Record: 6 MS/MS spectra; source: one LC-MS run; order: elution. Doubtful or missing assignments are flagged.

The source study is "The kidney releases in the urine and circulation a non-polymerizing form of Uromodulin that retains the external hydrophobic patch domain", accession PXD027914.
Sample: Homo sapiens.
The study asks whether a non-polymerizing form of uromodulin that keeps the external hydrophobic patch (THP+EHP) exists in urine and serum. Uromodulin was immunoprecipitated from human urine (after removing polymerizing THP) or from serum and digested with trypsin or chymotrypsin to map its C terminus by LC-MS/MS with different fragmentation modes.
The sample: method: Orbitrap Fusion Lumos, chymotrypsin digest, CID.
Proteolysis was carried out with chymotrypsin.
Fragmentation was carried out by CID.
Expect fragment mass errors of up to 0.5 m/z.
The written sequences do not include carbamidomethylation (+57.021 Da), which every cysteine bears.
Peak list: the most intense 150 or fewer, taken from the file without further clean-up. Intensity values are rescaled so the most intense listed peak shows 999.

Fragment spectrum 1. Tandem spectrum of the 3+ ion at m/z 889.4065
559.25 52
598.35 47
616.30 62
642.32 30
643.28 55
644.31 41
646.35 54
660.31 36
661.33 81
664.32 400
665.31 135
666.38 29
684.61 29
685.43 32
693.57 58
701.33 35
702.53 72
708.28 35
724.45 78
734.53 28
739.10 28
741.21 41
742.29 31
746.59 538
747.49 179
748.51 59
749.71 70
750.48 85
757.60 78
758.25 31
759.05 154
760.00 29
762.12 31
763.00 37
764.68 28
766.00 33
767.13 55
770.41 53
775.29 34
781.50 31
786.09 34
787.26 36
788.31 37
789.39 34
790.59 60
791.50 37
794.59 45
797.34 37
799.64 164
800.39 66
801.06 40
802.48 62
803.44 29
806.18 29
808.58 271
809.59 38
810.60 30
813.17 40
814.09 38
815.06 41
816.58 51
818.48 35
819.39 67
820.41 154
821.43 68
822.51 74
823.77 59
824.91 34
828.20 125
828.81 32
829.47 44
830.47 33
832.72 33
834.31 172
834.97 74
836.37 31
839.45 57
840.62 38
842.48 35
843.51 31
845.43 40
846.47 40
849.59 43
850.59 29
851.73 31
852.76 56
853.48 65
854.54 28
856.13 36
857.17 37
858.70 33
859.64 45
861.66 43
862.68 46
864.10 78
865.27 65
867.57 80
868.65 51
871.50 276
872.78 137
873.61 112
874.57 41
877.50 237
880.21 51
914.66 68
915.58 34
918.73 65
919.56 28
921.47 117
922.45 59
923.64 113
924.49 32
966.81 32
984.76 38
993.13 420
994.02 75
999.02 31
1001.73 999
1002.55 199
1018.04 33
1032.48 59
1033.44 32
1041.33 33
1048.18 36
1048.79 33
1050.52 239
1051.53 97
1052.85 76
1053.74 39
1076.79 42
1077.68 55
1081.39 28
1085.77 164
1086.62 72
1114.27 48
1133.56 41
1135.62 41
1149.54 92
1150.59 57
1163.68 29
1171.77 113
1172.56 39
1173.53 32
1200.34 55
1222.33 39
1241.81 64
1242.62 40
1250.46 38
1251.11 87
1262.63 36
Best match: QRDGEDQTQDTELVETRPAGDGTF at M+1
Confidence: secure, 99%
Next best: none
Observed mass: 2665.198 Da (M+1 peak)
Assigned peaks: y7 664.32; y7 iso1 665.31; b6 701.33; y14 2+ 746.59; b13 2+ 759.05; b14 2+ 808.58; y8 820.41; y8 iso1 821.43; b23 3+ 834.31; b15 2+ 872.78; y9 921.47; y9 iso1 922.45; b16 2+ 923.64; b17 2+ 1001.73; y10 1050.52; y10 iso1 1051.53; b19 2+ 1085.77; y11 1149.54; y11 iso1 1150.59; b21 2+ 1171.77; y12 1262.63

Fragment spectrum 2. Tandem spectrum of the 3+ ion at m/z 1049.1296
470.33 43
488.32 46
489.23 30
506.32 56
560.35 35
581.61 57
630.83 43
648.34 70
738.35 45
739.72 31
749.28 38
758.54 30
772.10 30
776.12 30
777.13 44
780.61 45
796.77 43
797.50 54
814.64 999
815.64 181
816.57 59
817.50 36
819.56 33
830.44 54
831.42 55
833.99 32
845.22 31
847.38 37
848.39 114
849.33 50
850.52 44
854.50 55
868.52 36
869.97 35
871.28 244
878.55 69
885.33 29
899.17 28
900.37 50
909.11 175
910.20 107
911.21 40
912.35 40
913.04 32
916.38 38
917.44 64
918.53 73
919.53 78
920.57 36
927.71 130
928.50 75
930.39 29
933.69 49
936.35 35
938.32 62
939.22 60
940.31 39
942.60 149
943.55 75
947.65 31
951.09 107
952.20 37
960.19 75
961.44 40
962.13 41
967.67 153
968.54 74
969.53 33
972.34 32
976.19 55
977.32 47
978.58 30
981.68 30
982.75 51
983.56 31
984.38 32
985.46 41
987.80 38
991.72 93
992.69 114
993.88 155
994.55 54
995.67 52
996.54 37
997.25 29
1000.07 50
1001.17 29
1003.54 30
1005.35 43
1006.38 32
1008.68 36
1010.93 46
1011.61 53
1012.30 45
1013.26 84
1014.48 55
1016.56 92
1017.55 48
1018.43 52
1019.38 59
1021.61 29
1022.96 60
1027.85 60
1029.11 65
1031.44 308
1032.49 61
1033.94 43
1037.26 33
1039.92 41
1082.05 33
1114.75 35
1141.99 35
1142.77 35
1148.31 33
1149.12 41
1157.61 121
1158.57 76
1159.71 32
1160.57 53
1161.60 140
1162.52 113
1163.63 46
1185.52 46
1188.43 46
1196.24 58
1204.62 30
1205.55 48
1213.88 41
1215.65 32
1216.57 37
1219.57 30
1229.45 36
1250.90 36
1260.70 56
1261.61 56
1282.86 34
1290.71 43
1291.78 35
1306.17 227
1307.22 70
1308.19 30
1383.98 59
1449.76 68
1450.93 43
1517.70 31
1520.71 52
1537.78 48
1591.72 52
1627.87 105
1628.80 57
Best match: KDSAQRDDMIFEDCGDVPSEPKERGDF at M+2
Confidence: probable, 90%
Next best: none
Observed mass: 3144.367 Da (M+2 peak)
Assigned peaks: y7 848.39; y7 iso1 849.33; b8 916.38; b16 2+ 942.60; y25 3+ 967.67; b17 2+ 991.72; y17 2+ 992.69; b26 3+ 993.88; b18-H2O 2+ 1031.44; b10 1160.57; y10 1161.60; y10 iso1 1162.52; y11 1260.70; y11 iso1 1261.61

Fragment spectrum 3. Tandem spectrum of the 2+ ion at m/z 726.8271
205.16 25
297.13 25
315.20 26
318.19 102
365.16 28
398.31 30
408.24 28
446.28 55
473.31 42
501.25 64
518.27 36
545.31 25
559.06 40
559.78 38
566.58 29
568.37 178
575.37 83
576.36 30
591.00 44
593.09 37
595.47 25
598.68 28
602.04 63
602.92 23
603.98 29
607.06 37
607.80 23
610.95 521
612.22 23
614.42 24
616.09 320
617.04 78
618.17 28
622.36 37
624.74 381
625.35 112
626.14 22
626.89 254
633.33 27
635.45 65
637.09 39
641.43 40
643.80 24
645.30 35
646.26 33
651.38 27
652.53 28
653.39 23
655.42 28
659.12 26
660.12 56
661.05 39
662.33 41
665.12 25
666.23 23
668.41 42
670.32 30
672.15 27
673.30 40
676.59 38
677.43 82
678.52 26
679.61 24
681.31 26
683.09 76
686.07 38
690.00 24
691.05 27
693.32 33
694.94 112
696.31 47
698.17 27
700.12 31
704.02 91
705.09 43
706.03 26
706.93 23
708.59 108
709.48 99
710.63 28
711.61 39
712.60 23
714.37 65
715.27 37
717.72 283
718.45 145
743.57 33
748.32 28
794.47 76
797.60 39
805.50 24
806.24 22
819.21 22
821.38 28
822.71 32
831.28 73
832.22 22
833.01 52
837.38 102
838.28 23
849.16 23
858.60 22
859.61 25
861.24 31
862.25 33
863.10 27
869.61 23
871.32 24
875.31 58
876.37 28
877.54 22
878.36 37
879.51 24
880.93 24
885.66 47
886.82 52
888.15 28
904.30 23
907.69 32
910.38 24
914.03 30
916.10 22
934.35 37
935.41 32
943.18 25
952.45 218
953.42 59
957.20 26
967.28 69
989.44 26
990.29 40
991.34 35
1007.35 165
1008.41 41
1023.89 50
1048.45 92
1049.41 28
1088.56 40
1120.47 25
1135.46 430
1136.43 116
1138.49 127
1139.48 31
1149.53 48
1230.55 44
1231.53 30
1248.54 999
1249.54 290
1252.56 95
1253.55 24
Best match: VTNWDDM[Oxidation]EKIW
Confidence: secure, 99%
Next best: none
Observed mass: 1451.640 Da
Peptide ends: one end was not made by the enzyme
Assigned peaks: y1 205.16; b3-H2O 297.13; b3 315.20; y2 318.19; y3 446.28; b4 501.25; b9 2+ 568.37; y4 575.37; y4 iso1 576.36; b5 or b10-H2O 2+ 616.09; b10 2+ 624.74; y9 2+ 626.89; y10 2+ 677.43; precursor-H2O 2+ 717.72; y6 837.38; y6 iso1 838.28; b7 878.36; b7 iso1 879.51; y7-H2O 934.35; y7 952.45; y7 iso1 953.42; b8 1007.35; b8 iso1 1008.41; y8-H2O 1120.47; b9 1135.46; b9 iso1 1136.43; y8 1138.49; y8 iso1 1139.48; b10-H2O 1230.55; b10 1248.54; b10 iso1 1249.54; y9 1252.56; y9 iso1 1253.55

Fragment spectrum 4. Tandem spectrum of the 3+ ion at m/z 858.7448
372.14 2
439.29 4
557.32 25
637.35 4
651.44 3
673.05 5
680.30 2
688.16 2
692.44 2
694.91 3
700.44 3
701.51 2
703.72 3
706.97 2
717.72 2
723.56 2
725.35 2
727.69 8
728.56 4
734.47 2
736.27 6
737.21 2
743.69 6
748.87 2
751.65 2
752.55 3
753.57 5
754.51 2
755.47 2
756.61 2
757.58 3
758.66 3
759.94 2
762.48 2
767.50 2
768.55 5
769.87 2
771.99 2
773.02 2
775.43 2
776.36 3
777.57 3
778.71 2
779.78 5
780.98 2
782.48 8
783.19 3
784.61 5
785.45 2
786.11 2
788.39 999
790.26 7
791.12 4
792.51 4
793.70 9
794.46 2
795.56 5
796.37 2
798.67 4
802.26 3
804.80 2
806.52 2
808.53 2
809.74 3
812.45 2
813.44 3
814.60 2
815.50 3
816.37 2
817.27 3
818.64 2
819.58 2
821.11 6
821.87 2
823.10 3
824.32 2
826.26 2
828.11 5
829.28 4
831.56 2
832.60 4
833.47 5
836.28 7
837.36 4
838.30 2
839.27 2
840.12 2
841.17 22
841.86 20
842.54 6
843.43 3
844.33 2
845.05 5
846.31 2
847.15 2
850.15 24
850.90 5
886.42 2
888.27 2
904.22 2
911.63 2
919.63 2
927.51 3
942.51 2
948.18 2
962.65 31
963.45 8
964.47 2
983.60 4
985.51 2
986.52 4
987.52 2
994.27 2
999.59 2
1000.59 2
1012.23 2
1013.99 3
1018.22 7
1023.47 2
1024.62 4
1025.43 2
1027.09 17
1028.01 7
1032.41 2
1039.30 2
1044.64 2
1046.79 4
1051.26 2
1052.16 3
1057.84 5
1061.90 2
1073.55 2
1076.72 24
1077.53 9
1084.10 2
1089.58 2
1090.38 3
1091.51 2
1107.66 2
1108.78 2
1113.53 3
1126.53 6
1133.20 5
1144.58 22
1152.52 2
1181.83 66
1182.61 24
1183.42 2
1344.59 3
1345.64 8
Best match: LVPIVEPEVIPDGDHDLEHCQY
Confidence: uncertain, 60%
Next best: none
Observed mass: 2573.213 Da
Assigned peaks: y20 3+ 788.39; y14-NH3 2+ 841.17; y16 2+ 962.65; y18 2+ 1076.72; y20 2+ 1181.83

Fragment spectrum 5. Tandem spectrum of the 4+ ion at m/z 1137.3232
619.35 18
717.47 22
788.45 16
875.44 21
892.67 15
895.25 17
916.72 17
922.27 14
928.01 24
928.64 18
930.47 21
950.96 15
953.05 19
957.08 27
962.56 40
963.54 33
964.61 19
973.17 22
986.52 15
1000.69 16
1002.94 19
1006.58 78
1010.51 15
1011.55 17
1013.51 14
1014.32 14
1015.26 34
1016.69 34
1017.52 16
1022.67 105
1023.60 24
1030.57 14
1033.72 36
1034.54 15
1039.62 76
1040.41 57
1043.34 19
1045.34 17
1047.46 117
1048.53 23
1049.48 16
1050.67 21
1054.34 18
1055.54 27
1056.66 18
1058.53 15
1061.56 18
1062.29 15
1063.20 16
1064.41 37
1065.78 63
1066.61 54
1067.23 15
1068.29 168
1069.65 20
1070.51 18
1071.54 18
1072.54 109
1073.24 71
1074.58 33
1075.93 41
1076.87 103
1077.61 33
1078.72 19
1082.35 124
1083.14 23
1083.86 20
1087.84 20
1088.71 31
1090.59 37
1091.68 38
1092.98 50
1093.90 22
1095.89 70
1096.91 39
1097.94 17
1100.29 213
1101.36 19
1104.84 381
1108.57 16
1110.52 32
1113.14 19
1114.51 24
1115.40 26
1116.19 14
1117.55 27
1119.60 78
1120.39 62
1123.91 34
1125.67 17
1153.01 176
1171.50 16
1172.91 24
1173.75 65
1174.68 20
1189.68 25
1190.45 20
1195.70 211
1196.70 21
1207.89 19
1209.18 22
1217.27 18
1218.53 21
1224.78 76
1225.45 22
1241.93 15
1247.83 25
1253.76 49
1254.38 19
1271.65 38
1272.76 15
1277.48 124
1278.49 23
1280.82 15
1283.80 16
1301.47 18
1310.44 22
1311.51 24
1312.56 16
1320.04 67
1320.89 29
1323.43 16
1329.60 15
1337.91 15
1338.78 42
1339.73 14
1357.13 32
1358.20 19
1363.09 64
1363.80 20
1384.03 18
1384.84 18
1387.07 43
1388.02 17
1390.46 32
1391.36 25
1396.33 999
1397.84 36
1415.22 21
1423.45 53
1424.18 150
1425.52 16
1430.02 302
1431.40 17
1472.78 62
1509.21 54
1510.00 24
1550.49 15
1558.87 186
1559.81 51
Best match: IAKNRKDIENQYETQITQIEHEVSSSGQEVQSSAKEVTQL at M+1
Confidence: uncertain, 50%
Next best: IAKN[Deamidated]RKDIENQYETQITQIEHEVSSSGQEVQSSAKEVTQL [outside chance, 10%]; IAKNRKDIENQYETQITQ[Deamidated]IEHEVSSSGQEVQSSAKEVTQL [outside chance, 10%]; IAKNRKDIENQYETQITQIEHEVSSSGQ[Deamidated]EVQSSAKEVTQL [outside chance, 5%]
Observed mass: 4545.264 Da (M+1 peak)
Assigned peaks for the leading candidate: y6 717.47; y8 875.44; y9 962.56; y10-H2O 1072.54; b28 3+ 1076.87; y10 1090.59; b30 3+ 1153.01; y11 1189.68; b31 3+ 1195.70; b21 2+ 1277.48

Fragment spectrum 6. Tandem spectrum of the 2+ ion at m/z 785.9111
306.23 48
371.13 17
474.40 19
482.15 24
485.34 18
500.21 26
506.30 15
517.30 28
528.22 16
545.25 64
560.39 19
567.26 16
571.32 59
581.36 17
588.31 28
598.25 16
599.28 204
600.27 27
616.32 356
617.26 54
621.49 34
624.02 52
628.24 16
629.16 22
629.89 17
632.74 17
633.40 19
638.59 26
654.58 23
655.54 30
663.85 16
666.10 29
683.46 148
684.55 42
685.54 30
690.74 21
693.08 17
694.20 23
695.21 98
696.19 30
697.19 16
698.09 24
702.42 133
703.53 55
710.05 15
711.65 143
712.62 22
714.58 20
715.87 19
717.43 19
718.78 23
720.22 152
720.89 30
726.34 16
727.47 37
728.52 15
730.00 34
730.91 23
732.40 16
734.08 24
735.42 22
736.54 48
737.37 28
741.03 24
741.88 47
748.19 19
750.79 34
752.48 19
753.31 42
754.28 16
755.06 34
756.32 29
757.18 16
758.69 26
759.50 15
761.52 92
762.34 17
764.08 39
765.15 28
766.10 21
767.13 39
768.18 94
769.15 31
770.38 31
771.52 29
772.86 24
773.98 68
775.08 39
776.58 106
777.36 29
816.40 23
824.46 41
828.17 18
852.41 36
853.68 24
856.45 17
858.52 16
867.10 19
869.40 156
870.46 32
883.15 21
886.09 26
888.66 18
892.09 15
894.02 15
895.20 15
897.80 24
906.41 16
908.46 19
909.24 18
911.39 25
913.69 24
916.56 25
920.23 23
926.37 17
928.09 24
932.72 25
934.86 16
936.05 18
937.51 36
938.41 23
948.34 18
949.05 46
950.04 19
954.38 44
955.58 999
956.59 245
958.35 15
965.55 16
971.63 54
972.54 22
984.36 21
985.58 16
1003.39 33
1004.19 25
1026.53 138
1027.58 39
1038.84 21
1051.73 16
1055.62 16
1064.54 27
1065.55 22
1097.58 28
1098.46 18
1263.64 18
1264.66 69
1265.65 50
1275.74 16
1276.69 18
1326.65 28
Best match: VEMNAAPGVDLTQLL
Confidence: secure, 99%
Next best: none
Observed mass: 1569.808 Da
Peptide ends: one end was not made by the enzyme
Assigned peaks: a5 517.30; b5 545.25; a6 588.31; b6-NH3 599.28; b6-NH3 iso1 600.27; b6 616.32; b6 iso1 617.26; b7-H2O 695.21; b7-H2O iso1 696.19; y6 702.42; y6 iso1 703.53; b8-NH3 753.31; b8-NH3 iso1 754.28; b8 770.38; precursor-H2O 2+ 776.58; b9-NH3 852.41; b9 869.40; b9 iso1 870.46; y9-H2O 937.51; y9-H2O iso1 938.41; y9 955.58; y9 iso1 956.59; b10 984.36; y10 1026.53; y10 iso1 1027.58; b13 1326.65